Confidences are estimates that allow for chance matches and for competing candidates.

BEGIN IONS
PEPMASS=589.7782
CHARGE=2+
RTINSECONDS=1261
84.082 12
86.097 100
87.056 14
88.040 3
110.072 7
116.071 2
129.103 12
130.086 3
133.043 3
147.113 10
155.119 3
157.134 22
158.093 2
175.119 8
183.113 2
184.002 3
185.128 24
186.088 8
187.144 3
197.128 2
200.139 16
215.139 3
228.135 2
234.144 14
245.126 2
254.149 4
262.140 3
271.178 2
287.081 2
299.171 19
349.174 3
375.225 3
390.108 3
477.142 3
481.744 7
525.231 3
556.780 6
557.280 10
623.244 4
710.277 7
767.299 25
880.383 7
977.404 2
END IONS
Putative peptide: IANLGSC[Carbamidomethyl]NDSK (99%)
Modified residues: carbamidomethylation on C7
Calculated mass: 1177.5397 Da
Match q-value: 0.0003
From protein: Protein S100-A14 (S100A14, Q9HCY8)
Position in protein: 68-78
Protein's organism: Homo sapiens
Neutral mass: 1177.542 Da
Order taken from the database: I1-A2, C7-N8
Peak assignments: {"147.113": "y1", "234.144": "y2", "349.174": "y3", "623.244": "y5", "710.277": "y6", "767.299": "y7", "880.383": "y8", "185.128": "b2", "299.171": "b3", "129.103": "y1-H2O", "130.086": "y1-NH3", "977.404": "y9-NH3", "157.134": "a2", "271.178": "a3", "158.093": "AN-CO internal", "186.088": "AN internal", "200.139": "NL-CO internal", "228.135": "NL internal", "390.108": "C[Carbamidomethyl]ND internal", "477.142": "SC[Carbamidomethyl]ND internal", "84.082": "imm(K-NH3)", "86.097": "imm(L/I)", "87.056": "imm(N)", "88.040": "imm(D)", "133.043": "imm(C(cam))"}

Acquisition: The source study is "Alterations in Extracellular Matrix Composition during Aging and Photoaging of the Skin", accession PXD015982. Derived from Homo sapiens. Conditions of this sample: material: skin, forearm (sun-exposed); extract: cellular fraction (NaCl/CHAPS). The protease used was trypsin. MS/MS acquired on LTQ Orbitrap Velos.